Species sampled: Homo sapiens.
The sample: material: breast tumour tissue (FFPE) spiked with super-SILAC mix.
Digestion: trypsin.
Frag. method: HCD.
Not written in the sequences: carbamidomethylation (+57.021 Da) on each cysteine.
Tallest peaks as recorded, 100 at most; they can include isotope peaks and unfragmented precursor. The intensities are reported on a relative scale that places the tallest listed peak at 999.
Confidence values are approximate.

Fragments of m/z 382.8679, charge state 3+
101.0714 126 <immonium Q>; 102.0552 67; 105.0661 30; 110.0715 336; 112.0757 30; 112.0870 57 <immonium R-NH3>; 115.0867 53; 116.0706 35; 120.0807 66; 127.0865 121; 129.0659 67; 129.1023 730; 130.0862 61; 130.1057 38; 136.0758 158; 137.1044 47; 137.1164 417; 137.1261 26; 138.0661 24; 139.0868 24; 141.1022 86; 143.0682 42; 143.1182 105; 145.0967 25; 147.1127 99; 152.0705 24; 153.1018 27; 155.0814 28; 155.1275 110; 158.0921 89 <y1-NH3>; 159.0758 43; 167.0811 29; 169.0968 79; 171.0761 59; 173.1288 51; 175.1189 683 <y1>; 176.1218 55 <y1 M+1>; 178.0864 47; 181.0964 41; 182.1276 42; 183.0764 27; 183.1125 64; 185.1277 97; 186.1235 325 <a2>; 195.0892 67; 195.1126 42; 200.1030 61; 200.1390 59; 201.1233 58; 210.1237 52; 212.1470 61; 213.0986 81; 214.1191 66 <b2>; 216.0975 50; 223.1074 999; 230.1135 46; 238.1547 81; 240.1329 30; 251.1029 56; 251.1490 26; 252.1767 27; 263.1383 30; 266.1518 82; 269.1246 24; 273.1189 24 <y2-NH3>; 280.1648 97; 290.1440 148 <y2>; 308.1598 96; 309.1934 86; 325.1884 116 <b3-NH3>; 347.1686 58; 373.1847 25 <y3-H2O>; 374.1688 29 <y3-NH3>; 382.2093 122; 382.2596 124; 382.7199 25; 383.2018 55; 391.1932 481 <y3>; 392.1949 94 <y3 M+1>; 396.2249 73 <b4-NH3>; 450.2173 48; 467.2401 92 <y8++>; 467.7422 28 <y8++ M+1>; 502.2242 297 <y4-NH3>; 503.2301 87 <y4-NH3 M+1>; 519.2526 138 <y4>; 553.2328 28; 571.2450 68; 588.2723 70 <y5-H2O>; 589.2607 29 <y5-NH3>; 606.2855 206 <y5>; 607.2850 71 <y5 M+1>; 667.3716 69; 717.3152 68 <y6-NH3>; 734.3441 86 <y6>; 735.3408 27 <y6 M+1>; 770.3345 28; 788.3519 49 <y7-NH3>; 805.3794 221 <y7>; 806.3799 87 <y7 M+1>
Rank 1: NVKAQSQTDR
Probability correct: 99%
Modifications: none
Precursor error: +2.6 ppm
Bond coverage: 8 of 9
Protein: HLA class I histocompatibility antigen, A alpha chain (HLA-A, P04439)
Protein positions: 90-99
Precursor neutral mass: 1145.582 Da
Order taken from the database: N1-V2